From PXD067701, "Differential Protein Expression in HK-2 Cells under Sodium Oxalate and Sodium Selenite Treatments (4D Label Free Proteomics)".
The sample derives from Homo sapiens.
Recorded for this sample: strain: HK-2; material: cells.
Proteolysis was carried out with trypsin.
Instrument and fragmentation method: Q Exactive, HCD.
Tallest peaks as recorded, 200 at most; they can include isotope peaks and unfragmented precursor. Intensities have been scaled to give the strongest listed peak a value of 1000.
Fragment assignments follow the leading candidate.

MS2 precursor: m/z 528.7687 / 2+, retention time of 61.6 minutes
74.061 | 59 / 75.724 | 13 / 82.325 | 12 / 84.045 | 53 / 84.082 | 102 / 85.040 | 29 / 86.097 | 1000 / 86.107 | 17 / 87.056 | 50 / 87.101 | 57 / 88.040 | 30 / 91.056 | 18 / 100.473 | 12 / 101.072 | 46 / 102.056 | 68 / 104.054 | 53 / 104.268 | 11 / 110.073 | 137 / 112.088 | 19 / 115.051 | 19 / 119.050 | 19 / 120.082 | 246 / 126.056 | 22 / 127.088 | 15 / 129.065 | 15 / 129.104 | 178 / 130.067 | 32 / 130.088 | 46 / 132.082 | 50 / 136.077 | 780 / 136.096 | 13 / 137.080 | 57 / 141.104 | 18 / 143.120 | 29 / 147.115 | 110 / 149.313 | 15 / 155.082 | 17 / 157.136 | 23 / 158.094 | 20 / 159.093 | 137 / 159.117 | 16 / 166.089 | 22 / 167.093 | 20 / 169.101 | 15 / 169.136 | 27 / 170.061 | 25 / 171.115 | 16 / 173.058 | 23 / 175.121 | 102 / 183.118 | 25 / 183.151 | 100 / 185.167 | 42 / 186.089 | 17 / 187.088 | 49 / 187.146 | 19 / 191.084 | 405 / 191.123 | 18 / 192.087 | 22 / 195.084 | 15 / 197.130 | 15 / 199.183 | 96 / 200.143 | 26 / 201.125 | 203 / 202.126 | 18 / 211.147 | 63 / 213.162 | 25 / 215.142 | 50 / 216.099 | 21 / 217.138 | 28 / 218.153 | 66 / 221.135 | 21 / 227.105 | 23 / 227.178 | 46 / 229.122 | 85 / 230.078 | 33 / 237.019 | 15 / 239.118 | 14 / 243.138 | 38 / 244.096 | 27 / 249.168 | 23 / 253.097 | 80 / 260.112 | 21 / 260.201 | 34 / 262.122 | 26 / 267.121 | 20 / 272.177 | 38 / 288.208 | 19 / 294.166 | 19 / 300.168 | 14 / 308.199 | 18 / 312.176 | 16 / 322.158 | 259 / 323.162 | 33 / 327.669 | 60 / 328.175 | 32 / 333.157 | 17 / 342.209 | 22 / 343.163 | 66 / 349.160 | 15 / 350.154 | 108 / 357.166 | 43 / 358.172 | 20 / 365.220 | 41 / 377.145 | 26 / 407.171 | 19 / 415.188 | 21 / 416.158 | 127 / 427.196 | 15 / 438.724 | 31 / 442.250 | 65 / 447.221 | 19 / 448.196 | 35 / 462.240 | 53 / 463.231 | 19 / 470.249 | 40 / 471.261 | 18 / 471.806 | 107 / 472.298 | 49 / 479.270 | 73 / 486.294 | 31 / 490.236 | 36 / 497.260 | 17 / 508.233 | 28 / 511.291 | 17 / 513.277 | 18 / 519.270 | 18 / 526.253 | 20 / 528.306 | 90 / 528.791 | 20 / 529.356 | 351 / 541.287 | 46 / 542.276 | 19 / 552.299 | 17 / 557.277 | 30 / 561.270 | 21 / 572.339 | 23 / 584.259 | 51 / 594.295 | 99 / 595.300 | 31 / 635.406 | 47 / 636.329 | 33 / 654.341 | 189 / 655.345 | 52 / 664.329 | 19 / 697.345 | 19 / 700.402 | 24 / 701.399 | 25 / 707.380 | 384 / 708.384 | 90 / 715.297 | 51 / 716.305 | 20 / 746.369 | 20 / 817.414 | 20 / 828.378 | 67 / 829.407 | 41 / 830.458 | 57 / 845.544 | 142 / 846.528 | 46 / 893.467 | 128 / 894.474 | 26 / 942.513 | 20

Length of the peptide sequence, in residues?
A total of 8 residues.

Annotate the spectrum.
immonium K-NH3	84.082
immonium L/I	86.097
immonium N	87.056
immonium L/I isotope	87.101
immonium D	88.040
immonium F	120.082
y1-H2O	129.104
y1-NH3	130.088
immonium Y	136.077
immonium Y isotope	137.080
y1	147.115
immonium W	159.093
y2-H2O	200.143
y2-NH3	201.125
y2	218.153
internal LD	229.122
internal DN	230.078
internal NF	262.122
a2	322.158
a2 isotope	323.162
internal NFA	333.157
internal LDN	343.163
b2	350.154
y3	365.220
y7-NH3++	438.724
y4-NH3	462.240
y4	479.270
internal LDNF	490.236
y5	594.295
y5 isotope	595.300
y6	707.380
y6 isotope	708.384
y7	893.467
y7 isotope	894.474

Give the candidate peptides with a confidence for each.
YWLDNFAK
ID confidence: 0.99

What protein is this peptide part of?
Mitochondrial adenyl nucleotide antiporter SLC25A24 (SLC25A24, Q6NUK1), residues 371 to 378.

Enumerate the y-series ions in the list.
y1, y2, y3, y4, y5, y6 and y7.

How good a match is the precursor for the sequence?
Expected m/z 528.7611; deviation +14.4 ppm.

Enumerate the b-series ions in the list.
b2.